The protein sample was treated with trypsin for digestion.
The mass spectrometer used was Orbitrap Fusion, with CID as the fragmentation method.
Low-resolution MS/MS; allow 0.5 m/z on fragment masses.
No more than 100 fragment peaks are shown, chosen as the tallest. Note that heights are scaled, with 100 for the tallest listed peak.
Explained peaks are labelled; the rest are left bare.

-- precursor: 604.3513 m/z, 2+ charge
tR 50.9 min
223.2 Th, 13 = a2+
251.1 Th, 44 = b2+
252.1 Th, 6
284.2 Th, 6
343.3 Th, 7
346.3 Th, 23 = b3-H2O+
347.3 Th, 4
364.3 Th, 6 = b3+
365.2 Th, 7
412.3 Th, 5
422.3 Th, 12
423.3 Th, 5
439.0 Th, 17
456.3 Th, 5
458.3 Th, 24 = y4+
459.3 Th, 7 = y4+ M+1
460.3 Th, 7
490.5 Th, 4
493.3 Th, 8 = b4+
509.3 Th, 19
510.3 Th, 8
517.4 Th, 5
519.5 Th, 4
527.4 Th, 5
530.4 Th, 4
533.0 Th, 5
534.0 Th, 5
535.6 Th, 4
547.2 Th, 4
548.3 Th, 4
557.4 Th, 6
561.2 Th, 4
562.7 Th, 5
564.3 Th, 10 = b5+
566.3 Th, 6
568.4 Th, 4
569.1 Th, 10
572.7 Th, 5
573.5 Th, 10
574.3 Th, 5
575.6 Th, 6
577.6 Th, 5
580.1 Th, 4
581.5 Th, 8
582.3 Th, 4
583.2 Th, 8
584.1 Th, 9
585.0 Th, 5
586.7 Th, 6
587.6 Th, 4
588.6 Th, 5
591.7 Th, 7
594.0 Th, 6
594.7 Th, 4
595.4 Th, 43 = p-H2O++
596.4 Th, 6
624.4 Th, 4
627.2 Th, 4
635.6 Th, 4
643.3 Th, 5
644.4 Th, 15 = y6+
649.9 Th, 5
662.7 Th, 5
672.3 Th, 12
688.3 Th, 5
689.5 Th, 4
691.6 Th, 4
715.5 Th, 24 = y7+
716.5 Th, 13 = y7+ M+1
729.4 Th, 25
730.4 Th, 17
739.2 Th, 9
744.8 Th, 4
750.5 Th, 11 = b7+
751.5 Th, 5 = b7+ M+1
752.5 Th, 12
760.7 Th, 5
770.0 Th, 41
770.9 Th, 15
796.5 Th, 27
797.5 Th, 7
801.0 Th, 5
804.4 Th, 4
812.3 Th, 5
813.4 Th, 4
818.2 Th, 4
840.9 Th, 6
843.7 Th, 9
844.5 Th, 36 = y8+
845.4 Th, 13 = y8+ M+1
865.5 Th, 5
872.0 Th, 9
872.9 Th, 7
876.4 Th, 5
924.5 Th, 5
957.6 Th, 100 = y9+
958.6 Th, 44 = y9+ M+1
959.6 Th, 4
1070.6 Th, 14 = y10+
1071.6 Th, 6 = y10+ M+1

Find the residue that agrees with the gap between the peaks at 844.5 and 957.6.
The spacing comes out at 113.1. That corresponds to leucine or isoleucine (L/I), residue mass 113.1.

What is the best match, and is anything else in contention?
HLLEAADGILR
Est. probability: 0.99

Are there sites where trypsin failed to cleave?
Missed sites: 0.

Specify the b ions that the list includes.
b2, b3, b4, b5 and b7.

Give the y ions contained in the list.
y4, y6, y7, y8, y9 and y10.

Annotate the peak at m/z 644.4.
At m/z 644.4 the ion is y6+, which denotes the last 6 residues (ADGILR), charge 1+.